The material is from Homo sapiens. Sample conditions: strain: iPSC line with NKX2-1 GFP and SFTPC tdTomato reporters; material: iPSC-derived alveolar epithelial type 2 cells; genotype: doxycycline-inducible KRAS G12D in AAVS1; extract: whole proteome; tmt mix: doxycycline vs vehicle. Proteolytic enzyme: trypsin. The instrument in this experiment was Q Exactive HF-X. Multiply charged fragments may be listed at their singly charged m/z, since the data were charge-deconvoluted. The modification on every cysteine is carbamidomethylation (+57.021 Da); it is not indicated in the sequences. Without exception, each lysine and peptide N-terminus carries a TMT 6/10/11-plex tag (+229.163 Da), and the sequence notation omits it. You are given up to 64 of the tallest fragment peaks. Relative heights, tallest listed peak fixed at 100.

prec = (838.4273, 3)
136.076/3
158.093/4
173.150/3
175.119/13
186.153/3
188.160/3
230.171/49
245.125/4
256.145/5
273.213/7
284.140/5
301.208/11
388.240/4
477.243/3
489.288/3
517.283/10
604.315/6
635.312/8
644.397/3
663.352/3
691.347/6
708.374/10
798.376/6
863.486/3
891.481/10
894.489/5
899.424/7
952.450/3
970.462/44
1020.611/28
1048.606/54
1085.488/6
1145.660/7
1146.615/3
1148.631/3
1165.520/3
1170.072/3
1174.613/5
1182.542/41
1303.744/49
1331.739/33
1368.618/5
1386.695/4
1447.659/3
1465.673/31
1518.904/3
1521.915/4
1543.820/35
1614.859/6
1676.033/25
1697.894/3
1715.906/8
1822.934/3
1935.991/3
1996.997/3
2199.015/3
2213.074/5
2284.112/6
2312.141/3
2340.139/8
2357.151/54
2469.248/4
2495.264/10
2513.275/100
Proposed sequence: ASESSKPWPDATYGTGSASR
Confidence: near certain
Mods: only the fixed ones
Explained intensity: 78%
Bonds covered: 16 of 19
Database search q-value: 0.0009
From protein: Thyroid hormone receptor-associated protein 3 (THRAP3, Q9Y2W1)
Species: Homo sapiens
Observed mass: 2512.260 Da
Peak labels:
| m/z | ion |
|---|---|
| 2513.275 | precursor |
| 1048.606 | b6 |
| 230.171 | cleaved tag |
| 1303.744 | a8 |
| 970.462 | y10 |
| 1182.542 | y12 |
| 1543.820 | b10 |
| 1331.739 | b8 |
| 1465.673 | y14 |
| 1020.611 | a6 |
| 175.119 | y1 |
| 301.208 | b1 |
| 517.283 | b3 |
| 635.312 | y7 |
| 1715.906 | b12 |
| 273.213 | a1 |
| 899.424 | y9 |
| 1145.660 | b7 |
| 798.376 | y8 |
| 1614.859 | b11 |
| 1085.488 | y11 |
| 691.347 | b5 |
| 604.315 | b4 |
| 284.140 | internal PW |
| 256.145 | internal PW-CO |
| 2213.074 | y19 |
| 1368.618 | y13 |
| 388.240 | b2 |
| 158.093 | y1-NH3 |
| 245.125 | y2-NH3 |
| 477.243 | y5 |
| 136.076 | Y immonium |
| 1697.894 | b12-H2O |
| 489.288 | a3 |
| 1996.997 | y17 |
| 952.450 | y10-H2O |
| 1935.991 | b14 |
| 1447.659 | y14-H2O |
| 663.352 | a5 |
| 1822.934 | y15 |
| 1165.520 | y12-NH3 |